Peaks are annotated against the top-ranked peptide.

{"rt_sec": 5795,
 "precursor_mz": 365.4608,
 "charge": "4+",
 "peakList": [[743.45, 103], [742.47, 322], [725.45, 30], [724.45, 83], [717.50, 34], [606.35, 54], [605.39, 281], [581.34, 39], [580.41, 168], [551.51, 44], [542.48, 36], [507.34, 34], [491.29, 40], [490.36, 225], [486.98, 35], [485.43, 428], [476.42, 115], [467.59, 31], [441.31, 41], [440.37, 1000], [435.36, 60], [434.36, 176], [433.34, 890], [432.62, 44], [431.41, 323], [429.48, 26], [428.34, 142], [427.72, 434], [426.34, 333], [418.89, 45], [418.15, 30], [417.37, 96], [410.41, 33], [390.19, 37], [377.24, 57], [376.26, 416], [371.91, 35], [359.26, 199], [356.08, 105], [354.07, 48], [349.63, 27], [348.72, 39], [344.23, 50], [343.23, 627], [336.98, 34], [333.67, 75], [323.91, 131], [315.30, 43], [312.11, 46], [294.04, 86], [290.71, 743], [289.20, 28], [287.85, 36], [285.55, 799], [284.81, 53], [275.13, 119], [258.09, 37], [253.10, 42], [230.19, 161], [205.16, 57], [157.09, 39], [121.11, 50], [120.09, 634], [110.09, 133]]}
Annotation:
376.26	y1 +K[TMT6plex]
433.34	y2 +G
580.41	y3 +F
290.71	y3++
717.50	y4 +H
427.72	y5++ +H
285.55	y5+++
485.43	y6++ +D
323.91	y6+++
490.36	b2 +[TMT6plex]-LF
605.39	b3 +D
742.47	b4 +H
371.91	b4++
440.37	b5++ +H
294.04	b5+++
542.48	b7++ +FG
476.42	y6-H2O++
724.45	b4-H2O
431.41	b5-H2O++
315.30	a1
343.23	b1 or b6+++
359.26	y4++ or y1-NH3
110.09	immonium H
120.09	immonium F
377.24	y1 isotope
434.36	y2 isotope
491.29	b2 isotope
581.34	y3 isotope
606.35	b3 isotope
725.45	b4-H2O isotope
743.45	b4 isotope
ID: [TMT6plex]-LFDHHFGK[TMT6plex] (confidence 0.99)
Formula: C64[13C]8H105N15[15N]2O15
Mass error: -3.0 ppm
Protein match: Myosin, heavy chain 15 (Myh15, E9Q264)
Taxon: Mus musculus
Precursor neutral mass: 1457.814 Da

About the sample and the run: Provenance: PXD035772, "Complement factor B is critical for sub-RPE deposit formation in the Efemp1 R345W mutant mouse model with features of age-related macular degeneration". The sample material stems from Mus musculus. The peptides come from proteins digested with trypsin. MS2 spectra: CID, acquired on Orbitrap Fusion Lumos. Fragments were measured at unit resolution, so match them within 0.5 m/z.